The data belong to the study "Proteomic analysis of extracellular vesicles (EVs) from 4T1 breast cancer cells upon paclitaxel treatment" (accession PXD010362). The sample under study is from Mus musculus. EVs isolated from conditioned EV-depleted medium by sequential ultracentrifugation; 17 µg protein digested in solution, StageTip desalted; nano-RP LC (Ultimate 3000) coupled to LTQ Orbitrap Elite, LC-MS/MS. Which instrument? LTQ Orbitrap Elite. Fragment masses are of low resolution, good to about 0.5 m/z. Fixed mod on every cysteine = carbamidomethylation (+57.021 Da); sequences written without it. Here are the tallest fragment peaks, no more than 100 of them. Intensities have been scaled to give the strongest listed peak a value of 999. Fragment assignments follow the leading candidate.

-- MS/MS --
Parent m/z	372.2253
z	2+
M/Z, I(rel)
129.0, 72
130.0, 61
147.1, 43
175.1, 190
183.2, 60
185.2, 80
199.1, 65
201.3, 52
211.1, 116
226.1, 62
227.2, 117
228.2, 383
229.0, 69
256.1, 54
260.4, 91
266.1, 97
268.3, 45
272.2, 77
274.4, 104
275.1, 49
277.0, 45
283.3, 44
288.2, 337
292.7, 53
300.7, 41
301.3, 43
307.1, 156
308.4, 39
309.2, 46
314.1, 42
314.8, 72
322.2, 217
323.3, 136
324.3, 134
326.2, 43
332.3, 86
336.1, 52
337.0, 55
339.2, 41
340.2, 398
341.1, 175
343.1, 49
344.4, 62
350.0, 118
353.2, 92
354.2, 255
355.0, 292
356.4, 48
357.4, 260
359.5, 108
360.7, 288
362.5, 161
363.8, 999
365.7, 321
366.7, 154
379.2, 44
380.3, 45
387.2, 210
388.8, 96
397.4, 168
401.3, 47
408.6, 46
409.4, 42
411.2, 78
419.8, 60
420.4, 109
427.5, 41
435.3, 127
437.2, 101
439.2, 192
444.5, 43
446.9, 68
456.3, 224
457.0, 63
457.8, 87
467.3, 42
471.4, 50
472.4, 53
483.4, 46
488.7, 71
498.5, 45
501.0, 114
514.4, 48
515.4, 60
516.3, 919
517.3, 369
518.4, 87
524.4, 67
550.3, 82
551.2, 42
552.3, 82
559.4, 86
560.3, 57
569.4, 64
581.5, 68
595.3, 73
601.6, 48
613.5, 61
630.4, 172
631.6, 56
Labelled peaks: 175.1 [y1] | 227.2 [b2] | 288.2 [y2] | 456.3 [b5] | 517.3 [y5] | 518.4 [y5 iso1] | 569.4 [b6] | 630.4 [y6] | 631.6 [y6 iso1]
ID: (ac)-ALASALR
Certainty: probable, 95%
Formula: C32H58N10O10; Explained intensity: 13%; Cleavages seen: 4 of 6